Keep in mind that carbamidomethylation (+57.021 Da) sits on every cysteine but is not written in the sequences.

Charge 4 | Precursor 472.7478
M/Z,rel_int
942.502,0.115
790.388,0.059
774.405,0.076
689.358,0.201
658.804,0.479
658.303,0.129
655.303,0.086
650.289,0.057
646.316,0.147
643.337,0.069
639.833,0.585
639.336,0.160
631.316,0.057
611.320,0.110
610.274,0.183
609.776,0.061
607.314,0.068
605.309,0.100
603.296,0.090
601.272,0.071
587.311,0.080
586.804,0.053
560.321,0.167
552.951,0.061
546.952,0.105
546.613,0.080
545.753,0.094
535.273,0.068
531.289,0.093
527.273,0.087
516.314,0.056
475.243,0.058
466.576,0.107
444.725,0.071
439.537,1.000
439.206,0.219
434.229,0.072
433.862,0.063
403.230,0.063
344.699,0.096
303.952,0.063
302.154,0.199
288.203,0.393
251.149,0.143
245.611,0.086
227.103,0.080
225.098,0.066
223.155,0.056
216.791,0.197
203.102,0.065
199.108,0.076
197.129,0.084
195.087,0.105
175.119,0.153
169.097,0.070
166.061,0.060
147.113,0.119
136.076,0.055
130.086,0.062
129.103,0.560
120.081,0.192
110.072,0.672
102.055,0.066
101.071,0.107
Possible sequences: {"LHSHQLTEPAKDQDLR": 0.99}
Mods: none; Theoretical neutral mass: 1886.9599 Da; Share of listed intensity explained: 31%; Bond coverage: 11 of 15; Taxon: Mus musculus; Measured neutral mass: 1886.962 Da; Order not shown by the fragments: L1-H2, S3-H4, T7-E8, P9-A10
Ions assigned:
101.071  Q immonium
102.055  E immonium
110.072  H immonium
175.119  y(1)
223.155  a(2)
251.149  b(2)
288.203  y(2)
302.154  b(5)^2
403.230  y(3)
475.243  b(4)
527.273  y(9)-H2O^2
531.289  y(4)
546.613  y(14)^3
546.952  y(14)^3 iso1
586.804  y(10)^2
603.296  b(5)
643.337  y(11)^2
646.316  y(5)
655.303  internal-PAKDQD
774.405  y(6)
942.502  y(8)

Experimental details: The sample comes from Mus musculus. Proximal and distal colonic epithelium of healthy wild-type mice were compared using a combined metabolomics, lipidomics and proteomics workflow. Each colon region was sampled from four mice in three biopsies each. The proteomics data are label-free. The proteins had been digested by trypsin. Peptides were fragmented with HCD and the spectra were recorded on Q Exactive HF-X.